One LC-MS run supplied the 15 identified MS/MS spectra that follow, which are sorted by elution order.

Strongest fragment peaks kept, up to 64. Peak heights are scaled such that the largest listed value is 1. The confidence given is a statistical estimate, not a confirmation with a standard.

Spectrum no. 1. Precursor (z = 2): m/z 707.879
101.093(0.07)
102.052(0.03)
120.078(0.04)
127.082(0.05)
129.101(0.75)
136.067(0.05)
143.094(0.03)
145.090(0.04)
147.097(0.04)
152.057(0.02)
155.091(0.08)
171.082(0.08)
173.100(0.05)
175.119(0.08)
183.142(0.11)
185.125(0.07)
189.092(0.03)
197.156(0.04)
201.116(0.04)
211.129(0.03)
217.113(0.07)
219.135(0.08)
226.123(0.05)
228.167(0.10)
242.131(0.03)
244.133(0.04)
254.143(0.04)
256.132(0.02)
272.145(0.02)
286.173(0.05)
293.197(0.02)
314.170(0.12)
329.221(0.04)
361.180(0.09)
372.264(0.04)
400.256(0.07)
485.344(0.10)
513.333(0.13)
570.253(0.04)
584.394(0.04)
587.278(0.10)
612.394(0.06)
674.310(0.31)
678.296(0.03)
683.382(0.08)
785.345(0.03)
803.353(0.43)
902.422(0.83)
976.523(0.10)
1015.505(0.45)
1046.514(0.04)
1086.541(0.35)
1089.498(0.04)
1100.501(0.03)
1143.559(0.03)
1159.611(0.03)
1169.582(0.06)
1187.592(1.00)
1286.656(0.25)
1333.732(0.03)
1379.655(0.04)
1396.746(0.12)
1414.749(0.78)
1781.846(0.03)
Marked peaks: y1 at 175.119, y3 at 361.180, y5 at 587.278, y6 at 674.310, y7 at 803.353, y8 at 902.422, y9 at 1015.505, y10 at 1086.541, y11 at 1187.592, y12 at 1286.656, b3 at 329.221, b4 at 400.256, y5-NH3 at 570.253, y7-H2O at 785.345, y11-H2O at 1169.582, precursor at 1414.749
Potential peptides:
1) KVTAIVESPEGER [99%]

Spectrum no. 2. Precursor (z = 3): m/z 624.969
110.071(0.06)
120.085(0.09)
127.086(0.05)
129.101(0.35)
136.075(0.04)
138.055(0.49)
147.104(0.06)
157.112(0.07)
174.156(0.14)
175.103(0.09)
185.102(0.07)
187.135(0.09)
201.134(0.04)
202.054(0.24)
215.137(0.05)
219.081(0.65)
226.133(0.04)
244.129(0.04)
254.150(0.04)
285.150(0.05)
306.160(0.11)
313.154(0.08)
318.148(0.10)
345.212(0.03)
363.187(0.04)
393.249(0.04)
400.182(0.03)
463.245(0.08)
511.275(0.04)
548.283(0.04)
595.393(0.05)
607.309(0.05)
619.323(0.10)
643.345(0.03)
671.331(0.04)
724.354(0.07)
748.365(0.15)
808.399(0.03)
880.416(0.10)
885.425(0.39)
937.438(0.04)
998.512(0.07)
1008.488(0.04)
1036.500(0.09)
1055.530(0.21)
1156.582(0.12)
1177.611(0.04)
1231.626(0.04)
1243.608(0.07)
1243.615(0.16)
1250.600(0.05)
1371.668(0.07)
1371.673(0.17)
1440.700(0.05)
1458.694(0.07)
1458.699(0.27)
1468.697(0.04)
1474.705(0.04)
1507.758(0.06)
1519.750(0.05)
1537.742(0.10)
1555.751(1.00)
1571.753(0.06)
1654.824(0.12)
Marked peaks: y2 at 306.160, y4 at 548.283, y5 at 619.323, y6 at 748.365, y7 at 885.425, y8 at 998.512, y9 at 1055.530, y10 at 1156.582, y11 at 1243.608, y13 at 1371.668, y14 at 1458.699, y15 at 1555.751, y16 at 1654.824, b2 at 219.081, b3 at 318.148, y14-H2O at 1440.700, y15-H2O at 1537.742, b3-CH4SO at 254.150, int. PSGAS at 400.182, H immonium at 110.071
Potential peptides:
1) AM[Oxidation]VPSGASTGIHEALEMR [99%]

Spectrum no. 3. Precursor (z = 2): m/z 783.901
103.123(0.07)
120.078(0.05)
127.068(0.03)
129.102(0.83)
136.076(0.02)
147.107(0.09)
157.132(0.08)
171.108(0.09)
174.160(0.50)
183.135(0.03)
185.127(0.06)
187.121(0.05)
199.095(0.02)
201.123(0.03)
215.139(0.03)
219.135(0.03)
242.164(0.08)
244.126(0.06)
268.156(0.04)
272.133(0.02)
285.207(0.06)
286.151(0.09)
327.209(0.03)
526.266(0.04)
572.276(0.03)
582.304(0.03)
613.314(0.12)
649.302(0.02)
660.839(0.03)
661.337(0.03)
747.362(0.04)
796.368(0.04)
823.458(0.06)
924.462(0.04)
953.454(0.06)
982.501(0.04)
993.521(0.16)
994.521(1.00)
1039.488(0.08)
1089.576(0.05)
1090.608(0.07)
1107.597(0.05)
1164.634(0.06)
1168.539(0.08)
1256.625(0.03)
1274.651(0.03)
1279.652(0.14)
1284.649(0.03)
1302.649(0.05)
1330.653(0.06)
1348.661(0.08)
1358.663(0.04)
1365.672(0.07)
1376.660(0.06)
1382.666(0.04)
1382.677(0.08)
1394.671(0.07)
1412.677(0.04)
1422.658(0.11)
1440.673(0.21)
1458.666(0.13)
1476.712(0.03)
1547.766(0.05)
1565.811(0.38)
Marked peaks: y6 at 649.302, y7 at 796.368, y8 at 924.462, y9 at 1039.488, y10 at 1168.539, y12 at 1382.666, b2 at 185.127, y1-H2O at 129.102, y2-NH3 at 201.123, a2 at 157.132, F immonium at 120.078
Potential peptides:
1) AITLEDKFENMGAK [90%]

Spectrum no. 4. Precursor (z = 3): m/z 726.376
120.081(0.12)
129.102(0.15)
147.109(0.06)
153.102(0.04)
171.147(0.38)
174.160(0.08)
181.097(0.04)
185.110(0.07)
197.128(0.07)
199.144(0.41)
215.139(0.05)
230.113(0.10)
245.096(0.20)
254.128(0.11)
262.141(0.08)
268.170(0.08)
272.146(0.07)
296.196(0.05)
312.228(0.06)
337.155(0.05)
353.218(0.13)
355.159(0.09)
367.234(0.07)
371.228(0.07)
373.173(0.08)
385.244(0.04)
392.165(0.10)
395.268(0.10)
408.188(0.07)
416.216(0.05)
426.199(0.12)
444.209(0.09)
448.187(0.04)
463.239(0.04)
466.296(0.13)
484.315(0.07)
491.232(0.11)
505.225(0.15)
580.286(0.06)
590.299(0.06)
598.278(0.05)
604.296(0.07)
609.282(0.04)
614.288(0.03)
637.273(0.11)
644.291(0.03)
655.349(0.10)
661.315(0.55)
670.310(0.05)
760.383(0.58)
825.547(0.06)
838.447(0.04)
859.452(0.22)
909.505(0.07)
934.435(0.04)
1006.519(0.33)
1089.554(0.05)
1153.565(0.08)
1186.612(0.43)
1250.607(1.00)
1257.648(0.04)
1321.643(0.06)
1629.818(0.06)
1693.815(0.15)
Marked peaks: y2 at 262.141, y4 at 505.225, y5 at 604.296, y6 at 661.315, y7 at 760.383, y8 at 859.452, y9 at 1006.519, y10 at 1153.565, y11 at 1250.607, y12 at 1321.643, y16 at 1693.815, b2 at 199.144, b3 at 312.228, b5 at 484.315, y1-H2O at 129.102, y3-H2O at 373.173, y6-NH3 at 644.291, y10-CH4SO at 1089.554, y11-CH4SO at 1186.612, y12-CH4SO at 1257.648, y16-CH4SO at 1629.818, b4-H2O at 395.268, b10-H2O at 909.505, a2 at 171.147, int. IT-H2O at 197.128, int. IT at 215.139, int. PM[Oxidation] at 245.096, int. VITA at 385.244, int. PM[Oxidation]F at 392.165, int. PSSTA at 444.209, int. PM[Oxidation]FV at 491.232, int. PM[Oxidation]FVV at 590.299, F immonium at 120.081
Potential peptides:
1) VVITAPSSTAPM[Oxidation]FVVGVNEDK [99%]

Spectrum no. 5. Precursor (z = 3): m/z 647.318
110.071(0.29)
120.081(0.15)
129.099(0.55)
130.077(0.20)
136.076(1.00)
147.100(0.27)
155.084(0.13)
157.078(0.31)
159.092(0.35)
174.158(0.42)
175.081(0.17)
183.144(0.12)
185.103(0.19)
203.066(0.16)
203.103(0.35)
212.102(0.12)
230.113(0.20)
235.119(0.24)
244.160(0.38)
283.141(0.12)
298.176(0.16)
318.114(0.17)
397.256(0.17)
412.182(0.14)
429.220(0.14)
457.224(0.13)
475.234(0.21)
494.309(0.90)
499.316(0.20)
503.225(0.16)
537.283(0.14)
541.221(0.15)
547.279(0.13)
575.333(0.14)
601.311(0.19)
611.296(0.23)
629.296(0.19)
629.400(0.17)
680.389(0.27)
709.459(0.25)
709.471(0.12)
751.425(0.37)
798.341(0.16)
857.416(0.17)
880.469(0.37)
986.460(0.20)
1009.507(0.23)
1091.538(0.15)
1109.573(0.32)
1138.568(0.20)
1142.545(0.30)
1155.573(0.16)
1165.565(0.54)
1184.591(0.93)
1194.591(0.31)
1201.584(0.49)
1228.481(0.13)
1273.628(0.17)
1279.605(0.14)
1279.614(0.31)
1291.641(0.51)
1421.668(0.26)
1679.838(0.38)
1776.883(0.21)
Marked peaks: y3 at 397.256, y4 at 494.309, y5 at 680.389, y6 at 751.425, y7 at 880.469, y8 at 1009.507, y11 at 1194.591, y12 at 1291.641, y17 at 1776.883, y12-H2O at 1273.628, int. PGG at 212.102, int. PGGA at 283.141, int. PSL at 298.176, int. PGGAE at 412.182, int. PSLM at 429.220, H immonium at 110.071, Y immonium at 136.076, W immonium at 159.092
Potential peptides:
1) YGPSLMPGGAEEAWPHIK [99%]
Probably co-isolated: YPSLSIHGVEGAFYGSGAK (3+), giving y9 at 857.416, y10 at 986.460, y12 at 1142.545, y13 at 1279.605, y17 at 1679.838

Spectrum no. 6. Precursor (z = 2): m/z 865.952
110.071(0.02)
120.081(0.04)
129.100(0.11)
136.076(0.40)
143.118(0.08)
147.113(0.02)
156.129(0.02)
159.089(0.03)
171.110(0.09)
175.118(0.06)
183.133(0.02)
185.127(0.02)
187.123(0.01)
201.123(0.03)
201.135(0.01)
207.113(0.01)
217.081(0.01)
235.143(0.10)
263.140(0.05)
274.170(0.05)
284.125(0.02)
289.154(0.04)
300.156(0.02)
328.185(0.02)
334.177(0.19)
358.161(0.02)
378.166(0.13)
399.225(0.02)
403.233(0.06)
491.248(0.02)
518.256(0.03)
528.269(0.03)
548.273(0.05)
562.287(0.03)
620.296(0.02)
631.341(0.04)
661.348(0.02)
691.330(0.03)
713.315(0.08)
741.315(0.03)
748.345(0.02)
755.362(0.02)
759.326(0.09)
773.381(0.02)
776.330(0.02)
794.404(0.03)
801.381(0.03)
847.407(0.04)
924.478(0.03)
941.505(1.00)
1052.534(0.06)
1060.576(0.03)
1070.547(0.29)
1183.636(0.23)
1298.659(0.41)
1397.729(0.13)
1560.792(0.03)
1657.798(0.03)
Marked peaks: y1 at 175.118, y3 at 403.233, y4 at 518.256, y5 at 631.341, y8 at 941.505, y9 at 1070.547, y10 at 1183.636, y11 at 1298.659, y12 at 1397.729, y13 at 1560.792, b2 at 171.110, b3 at 334.177, b5 at 548.273, b6 at 661.348, y8-NH3 at 924.478, y9-H2O at 1052.534, a2 at 143.118, int. VY-CO at 235.143, int. VY at 263.140, int. VDL at 328.185, int. DLE at 358.161, int. YVD at 378.166, int. YVDL at 491.248, Y immonium at 136.076
Potential peptides:
1) AVYVDLEPNVIDEVR [99%]

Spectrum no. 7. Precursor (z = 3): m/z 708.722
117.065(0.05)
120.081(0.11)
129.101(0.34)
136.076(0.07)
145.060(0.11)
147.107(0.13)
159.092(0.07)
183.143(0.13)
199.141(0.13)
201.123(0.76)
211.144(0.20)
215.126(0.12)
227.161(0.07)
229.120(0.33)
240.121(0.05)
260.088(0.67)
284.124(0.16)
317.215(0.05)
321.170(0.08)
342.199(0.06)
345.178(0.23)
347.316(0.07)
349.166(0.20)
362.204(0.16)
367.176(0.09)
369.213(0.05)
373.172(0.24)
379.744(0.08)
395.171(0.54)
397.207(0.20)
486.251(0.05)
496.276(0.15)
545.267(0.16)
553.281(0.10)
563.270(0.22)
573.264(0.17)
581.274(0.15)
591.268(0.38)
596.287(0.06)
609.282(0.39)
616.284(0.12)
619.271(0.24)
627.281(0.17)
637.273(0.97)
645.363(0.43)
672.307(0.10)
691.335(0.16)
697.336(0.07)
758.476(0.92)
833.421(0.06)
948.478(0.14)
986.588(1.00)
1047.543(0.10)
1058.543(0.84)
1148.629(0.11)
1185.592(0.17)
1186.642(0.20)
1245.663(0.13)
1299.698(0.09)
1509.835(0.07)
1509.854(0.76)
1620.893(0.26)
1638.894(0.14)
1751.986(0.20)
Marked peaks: y3 at 362.204, y6 at 833.421, y8 at 1058.543, y9 at 1186.642, y10 at 1299.698, y12 at 1509.854, y13 at 1638.894, y14 at 1751.986, b2 at 145.060, b3 at 260.088, b4 at 373.172, b5 at 486.251, y1-H2O at 129.101, y3-NH3 at 345.178, y13-H2O at 1620.893, a2 at 117.065, int. DII at 342.199, W immonium at 159.092
Potential peptides:
1) SGDIIEPLLKPQWWVSQK [99%]

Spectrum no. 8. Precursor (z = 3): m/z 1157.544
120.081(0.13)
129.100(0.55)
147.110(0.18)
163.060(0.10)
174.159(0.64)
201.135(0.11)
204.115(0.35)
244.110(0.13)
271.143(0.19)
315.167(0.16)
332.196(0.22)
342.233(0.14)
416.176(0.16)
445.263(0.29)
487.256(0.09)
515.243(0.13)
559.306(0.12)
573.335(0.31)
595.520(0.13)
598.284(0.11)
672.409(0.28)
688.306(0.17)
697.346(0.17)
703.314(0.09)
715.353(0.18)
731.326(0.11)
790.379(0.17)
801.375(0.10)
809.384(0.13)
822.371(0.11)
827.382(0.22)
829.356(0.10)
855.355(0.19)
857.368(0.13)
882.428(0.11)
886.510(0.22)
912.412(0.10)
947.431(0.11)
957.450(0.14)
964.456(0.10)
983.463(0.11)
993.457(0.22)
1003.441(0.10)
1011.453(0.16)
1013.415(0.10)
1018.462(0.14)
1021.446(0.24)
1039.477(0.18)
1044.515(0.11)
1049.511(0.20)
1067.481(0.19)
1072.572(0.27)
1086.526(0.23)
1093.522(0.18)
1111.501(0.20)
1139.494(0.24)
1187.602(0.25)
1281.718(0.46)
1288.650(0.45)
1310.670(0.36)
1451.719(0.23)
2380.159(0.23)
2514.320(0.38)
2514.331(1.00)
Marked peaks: y1 at 147.110, y3 at 332.196, y5 at 573.335, y6 at 672.409, y8 at 886.510, y9 at 1072.572, y10 at 1187.602, y11 at 1288.650, y12 at 1451.719, y13++ at 790.379, b4 at 416.176, b5 at 515.243, b7 at 715.353, b10 at 1086.526, y3-NH3 at 315.167, b7-H2O at 697.346
Potential peptides:
1) ATQDVSLIEEEEAANYQQYTDWDVVQIQGK [90%]

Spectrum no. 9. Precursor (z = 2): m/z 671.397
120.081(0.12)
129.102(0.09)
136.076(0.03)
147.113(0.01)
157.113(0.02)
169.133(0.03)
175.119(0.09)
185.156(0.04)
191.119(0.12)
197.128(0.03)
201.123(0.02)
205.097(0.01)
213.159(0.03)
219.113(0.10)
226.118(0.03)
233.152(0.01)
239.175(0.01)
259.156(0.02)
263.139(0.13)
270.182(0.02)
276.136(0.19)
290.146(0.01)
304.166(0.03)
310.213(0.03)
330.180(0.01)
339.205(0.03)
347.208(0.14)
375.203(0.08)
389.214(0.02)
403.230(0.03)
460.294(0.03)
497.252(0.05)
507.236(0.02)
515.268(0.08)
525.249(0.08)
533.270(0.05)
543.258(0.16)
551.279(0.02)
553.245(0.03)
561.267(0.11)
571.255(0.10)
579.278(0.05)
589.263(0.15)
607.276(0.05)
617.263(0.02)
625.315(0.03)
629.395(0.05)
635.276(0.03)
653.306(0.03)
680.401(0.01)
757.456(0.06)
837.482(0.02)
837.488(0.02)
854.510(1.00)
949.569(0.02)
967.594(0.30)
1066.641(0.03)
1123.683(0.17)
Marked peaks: y1 at 175.119, y2 at 290.146, y3 at 403.230, y5 at 629.395, y6 at 757.456, y7 at 854.510, y8 at 967.594, y10 at 1123.683, b2 at 219.113, b3 at 276.136, b4 at 375.203, y7-NH3 at 837.482, a2 at 191.119, a4 at 347.208, int. FG at 205.097, int. VL at 213.159, int. PQ at 226.118, int. GVL at 270.182, int. FGV at 304.166, int. VLP at 310.213, int. LPQ at 339.205, int. PQLIID at 680.401, F immonium at 120.081
Potential peptides:
1) AFGVLPQLIIDR [99%]

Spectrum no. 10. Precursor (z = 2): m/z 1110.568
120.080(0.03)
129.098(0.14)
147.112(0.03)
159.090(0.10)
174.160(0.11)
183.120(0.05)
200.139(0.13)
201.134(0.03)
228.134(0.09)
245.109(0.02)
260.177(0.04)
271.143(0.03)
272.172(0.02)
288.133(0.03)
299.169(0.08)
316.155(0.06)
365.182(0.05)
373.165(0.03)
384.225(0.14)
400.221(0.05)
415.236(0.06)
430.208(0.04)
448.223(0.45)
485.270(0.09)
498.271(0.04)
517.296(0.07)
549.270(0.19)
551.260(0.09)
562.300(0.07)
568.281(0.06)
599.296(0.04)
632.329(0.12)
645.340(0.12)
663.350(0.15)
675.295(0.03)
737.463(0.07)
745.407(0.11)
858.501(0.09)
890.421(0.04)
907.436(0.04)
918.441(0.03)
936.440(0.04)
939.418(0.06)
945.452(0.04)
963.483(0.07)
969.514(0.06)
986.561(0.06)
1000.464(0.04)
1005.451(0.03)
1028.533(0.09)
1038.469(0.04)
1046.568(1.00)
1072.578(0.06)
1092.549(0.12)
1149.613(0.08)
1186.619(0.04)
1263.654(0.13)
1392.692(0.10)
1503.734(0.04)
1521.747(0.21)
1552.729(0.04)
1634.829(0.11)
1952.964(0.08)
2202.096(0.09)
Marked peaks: y1 at 147.112, y4 at 517.296, y5 at 632.329, y6 at 745.407, y7 at 858.501, y8 at 986.561, y9 at 1149.613, y10 at 1263.654, y11 at 1392.692, y12 at 1521.747, y13 at 1634.829, b2 at 228.134, b3 at 299.169, b4 at 400.221, y8-NH3 at 969.514, y12-H2O at 1503.734, b5-H2O at 568.281, a2 at 200.139, W immonium at 159.090
Potential peptides:
1) QVATWIEENYQLLDEQIK [98%]

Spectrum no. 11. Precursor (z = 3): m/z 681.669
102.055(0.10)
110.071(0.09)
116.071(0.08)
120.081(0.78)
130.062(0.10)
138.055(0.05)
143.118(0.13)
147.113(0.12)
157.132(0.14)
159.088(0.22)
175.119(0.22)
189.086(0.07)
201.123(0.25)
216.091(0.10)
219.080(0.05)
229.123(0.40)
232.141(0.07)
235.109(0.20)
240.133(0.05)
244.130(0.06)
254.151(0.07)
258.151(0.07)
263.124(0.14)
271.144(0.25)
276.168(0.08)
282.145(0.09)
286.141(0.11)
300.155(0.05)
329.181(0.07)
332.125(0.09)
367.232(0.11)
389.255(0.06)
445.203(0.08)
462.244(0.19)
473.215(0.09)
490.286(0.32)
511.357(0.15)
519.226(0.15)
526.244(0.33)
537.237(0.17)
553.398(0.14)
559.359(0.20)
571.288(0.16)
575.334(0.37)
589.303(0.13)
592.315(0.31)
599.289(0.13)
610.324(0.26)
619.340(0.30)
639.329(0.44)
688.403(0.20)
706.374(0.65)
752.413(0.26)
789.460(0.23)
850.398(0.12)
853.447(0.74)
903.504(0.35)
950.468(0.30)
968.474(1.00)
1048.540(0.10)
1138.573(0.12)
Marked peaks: y1 at 175.119, y2 at 276.168, y3 at 389.255, y5 at 619.340, y6 at 706.374, y7 at 853.447, y8 at 968.474, y10 at 1138.573, y2-H2O at 258.151, y8-H2O at 950.468, b5-H2O at 526.244, a2 at 201.123, int. DGI at 286.141, E immonium at 102.055, F immonium at 120.081
Potential peptides:
1) VEIDSFVDGIDFSETLTR [90%]

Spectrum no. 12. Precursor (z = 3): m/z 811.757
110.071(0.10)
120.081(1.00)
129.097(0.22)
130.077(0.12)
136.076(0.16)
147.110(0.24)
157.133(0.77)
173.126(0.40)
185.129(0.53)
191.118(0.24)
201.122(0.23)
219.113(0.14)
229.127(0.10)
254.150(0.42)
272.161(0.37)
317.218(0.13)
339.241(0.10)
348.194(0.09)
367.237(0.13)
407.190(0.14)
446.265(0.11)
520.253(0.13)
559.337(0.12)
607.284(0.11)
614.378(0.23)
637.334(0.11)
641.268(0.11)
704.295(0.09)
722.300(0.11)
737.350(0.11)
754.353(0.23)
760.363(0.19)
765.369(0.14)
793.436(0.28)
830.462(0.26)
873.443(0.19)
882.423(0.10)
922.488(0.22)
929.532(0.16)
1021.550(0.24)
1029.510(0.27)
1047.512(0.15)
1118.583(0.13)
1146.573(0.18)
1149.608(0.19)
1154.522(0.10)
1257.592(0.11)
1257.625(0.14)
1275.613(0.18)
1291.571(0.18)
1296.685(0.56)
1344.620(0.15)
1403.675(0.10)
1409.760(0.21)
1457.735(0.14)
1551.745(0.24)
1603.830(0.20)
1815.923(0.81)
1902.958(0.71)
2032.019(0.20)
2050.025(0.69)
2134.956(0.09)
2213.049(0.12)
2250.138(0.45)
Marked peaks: y6 at 614.378, y8 at 830.462, y9 at 929.532, b3++ at 191.118, b6 at 760.363, b7 at 873.443, b9 at 1047.512, b10 at 1146.573, b11 at 1275.613, b12 at 1403.675, y2-NH3 at 201.122, b9-H2O at 1029.510, b11-H2O at 1257.625, a10 at 1118.583, Y immonium at 136.076
Potential peptides:
1) [Gln->pyro-Glu]-QRLESYISSVEQTVTDPVLSAK [90%]
Probably co-isolated: ALSIFSPDGHIFQVEYALEAVK (3+), giving b2 at 185.129, b3 at 272.161, y3 at 317.218, y8 at 922.488, y9 at 1021.550, y10 at 1149.608, y11 at 1296.685, y12 at 1409.760, y16 at 1815.923, y17 at 1902.958, y18 at 2050.025, y20 at 2250.138

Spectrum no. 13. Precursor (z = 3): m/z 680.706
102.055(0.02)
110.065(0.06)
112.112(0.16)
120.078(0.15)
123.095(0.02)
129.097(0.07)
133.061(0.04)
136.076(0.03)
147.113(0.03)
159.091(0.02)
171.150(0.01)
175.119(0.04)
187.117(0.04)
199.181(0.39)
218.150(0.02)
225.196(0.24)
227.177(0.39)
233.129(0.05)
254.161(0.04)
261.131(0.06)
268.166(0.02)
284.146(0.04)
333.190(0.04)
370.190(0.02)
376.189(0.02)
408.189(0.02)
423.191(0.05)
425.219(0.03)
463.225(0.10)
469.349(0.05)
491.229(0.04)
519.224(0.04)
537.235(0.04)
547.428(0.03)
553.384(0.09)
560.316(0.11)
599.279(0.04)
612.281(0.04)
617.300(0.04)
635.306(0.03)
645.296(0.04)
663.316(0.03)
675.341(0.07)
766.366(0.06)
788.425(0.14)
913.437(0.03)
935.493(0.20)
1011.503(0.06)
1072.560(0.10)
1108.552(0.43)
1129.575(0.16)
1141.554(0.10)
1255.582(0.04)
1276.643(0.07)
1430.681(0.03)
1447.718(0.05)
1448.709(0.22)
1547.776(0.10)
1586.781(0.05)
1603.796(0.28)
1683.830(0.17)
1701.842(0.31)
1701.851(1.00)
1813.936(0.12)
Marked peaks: y1 at 175.119, y3 at 333.190, y5 at 560.316, y6 at 675.341, y7 at 788.425, y8 at 935.493, y9 at 1072.560, y10 at 1129.575, y11 at 1276.643, y13 at 1447.718, y15 at 1603.796, y17 at 1813.936, b2 at 227.177, y13-NH3 at 1430.681, y15-NH3 at 1586.781, y16-NH3 at 1683.830, a2 at 199.181, int. LPG at 268.166, int. FLD at 376.189, F immonium at 120.078
Potential peptides:
1) LILPGVGNFGHFLDNLASR [99%]

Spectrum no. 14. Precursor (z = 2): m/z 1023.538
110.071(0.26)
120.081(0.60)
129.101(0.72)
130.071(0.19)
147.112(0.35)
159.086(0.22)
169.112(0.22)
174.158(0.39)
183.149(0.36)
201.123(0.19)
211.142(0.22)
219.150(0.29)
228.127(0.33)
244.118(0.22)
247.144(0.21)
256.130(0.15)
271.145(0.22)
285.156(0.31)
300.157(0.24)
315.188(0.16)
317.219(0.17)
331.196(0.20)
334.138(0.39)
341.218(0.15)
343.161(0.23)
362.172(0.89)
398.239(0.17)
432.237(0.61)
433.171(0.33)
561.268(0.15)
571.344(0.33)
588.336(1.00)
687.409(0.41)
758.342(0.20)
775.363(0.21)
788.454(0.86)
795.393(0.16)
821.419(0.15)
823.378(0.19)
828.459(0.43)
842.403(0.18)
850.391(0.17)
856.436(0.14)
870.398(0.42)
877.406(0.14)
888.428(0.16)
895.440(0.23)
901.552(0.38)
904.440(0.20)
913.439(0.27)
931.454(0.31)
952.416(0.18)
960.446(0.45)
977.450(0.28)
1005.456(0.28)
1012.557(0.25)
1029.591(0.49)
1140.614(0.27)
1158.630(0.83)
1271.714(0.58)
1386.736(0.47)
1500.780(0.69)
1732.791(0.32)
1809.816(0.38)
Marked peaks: y1 at 147.112, y3 at 317.219, y4 at 432.237, y6 at 588.336, y7 at 687.409, y8 at 788.454, y9 at 901.552, y10 at 1029.591, y11 at 1158.630, y12 at 1271.714, y13 at 1386.736, y14 at 1500.780, b2 at 247.144, b3 at 362.172, b7 at 775.363, y1-H2O at 129.101, y10-NH3 at 1012.557, y11-H2O at 1140.614, b7-NH3 at 758.342, a2 at 219.150, int. TV at 201.123, int. DAL at 300.157, int. FDA at 334.138, int. LND at 343.161, F immonium at 120.081
Potential peptides:
1) VFDALNDLEQLTVGVDAVK [99%]

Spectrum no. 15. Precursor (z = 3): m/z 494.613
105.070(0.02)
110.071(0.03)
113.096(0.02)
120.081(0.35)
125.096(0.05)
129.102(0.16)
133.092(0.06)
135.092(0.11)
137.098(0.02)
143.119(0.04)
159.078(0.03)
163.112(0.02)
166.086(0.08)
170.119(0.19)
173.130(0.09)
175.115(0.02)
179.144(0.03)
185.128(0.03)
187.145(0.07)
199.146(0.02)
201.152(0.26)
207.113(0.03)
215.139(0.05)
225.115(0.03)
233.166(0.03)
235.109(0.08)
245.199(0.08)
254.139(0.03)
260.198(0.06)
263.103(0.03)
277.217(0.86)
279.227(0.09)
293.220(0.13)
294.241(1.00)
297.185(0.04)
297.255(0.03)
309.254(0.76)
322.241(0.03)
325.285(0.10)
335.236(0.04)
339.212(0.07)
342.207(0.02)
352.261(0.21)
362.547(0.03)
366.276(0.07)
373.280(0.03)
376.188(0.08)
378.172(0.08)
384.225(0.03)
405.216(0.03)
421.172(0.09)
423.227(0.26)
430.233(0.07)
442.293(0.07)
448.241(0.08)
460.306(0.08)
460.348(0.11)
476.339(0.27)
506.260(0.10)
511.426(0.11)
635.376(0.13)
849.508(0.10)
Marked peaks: y2 at 260.198, y3 at 373.280, y3++ at 187.145, y5 at 635.376, y7 at 849.508, b2 at 235.109, b4 at 421.172, y1-H2O at 129.102, a2 at 207.113, F immonium at 120.081
Potential peptides:
1) FSADIVTLFDLIK [90%]

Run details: Digestion was done with trypsin.